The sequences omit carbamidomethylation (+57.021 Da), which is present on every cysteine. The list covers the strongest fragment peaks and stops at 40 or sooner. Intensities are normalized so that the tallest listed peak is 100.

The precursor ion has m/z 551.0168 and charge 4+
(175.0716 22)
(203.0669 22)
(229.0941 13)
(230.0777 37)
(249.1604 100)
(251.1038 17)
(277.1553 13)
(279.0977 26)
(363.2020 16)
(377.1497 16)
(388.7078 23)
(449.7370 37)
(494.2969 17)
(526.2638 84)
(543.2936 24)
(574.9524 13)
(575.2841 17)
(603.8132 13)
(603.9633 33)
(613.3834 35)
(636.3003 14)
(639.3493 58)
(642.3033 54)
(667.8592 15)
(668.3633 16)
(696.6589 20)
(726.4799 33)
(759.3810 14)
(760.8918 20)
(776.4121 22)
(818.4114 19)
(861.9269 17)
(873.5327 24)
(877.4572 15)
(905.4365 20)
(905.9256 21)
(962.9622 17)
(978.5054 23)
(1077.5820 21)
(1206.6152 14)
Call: LYDSSDADKEVTTHIYSTR
Match confidence: confident, 99%
Other possibilities: none found
Modified residues: none
Elemental formula: C94H145N25O36
Calculated monoisotopic mass: 2200.0284 Da
Share of listed intensity explained: 74%
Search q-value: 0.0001
Precursor neutral mass: 2200.038 Da
Stretches of unproven order: A7-D8, S17-R19
Fragment ions:
m/z 175.0716: internal SS
m/z 203.0669: internal DS
m/z 249.1604: a2
m/z 251.1038: internal YS
m/z 277.1553: b2
m/z 279.0977: internal YD
m/z 363.2020: y3
m/z 388.7078: y6²⁺
m/z 526.2638: y4
m/z 574.9524: y15³⁺
m/z 575.2841: y15³⁺ 13C
m/z 603.8132: y10²⁺
m/z 603.9633: y16³⁺
m/z 639.3493: y5
m/z 642.3033: y17³⁺
m/z 667.8592: y11²⁺
m/z 668.3633: y11²⁺ 13C
m/z 696.6589: y18³⁺
m/z 759.3810: y6-NH3
m/z 760.8918: y13²⁺
m/z 776.4121: y6
m/z 818.4114: y14²⁺
m/z 861.9269: y15²⁺
m/z 877.4572: y7
m/z 905.4365: y16²⁺
m/z 962.9622: y17²⁺
m/z 978.5054: y8
m/z 1077.5820: y9
m/z 1206.6152: y10

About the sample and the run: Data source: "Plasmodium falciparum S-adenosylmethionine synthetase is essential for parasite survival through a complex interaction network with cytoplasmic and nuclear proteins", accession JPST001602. Conditions of this sample: organism: Plasmodium falciparum; strain: NF54; extract: streptavidin pull-down of biotinylated proteins; method: nanoLC-MS/MS Orbitrap Exploris 480 DDA positive mode. The digestion used trypsin. MS2 fragmentation method: HCD.